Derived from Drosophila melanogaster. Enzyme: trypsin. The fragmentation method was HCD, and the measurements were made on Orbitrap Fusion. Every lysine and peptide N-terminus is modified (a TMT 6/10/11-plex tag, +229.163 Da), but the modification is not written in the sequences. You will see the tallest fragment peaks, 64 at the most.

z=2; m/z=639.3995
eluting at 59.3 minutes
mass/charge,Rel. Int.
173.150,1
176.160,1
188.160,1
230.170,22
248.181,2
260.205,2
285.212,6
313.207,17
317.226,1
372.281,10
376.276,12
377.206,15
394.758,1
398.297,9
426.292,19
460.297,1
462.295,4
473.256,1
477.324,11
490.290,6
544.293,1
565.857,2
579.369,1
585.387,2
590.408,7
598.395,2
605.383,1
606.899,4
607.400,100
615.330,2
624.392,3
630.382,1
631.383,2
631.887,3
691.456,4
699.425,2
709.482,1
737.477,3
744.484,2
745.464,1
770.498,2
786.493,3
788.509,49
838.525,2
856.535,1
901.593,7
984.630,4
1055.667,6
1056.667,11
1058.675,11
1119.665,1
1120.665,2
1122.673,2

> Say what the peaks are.
y1 +K at 376.276, y2 +T at 477.324, y3 +I at 590.408, y4 +T at 691.456, y5 +P at 788.509, y5++ at 394.758, y6 +I at 901.593, b1 +M[Oxidation] at 377.206, b2 +I at 490.290, y2-NH3 at 460.297, y5-H2O at 770.498, b2-CH4SO at 426.292, b4-CH4SO at 624.392, b5-CH4SO at 737.477, b6-CH4SO at 838.525, a2 at 462.295, prec-CH4SO++ at 607.400, intact tag at 230.170

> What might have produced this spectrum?
M[Oxidation]IPTITK - confident

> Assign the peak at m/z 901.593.
m/z 901.593 is assigned as y6, that is, the last 6 residues (IPTITK), charge 1+.

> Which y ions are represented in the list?
y1, y2, y3, y4, y5 and y6.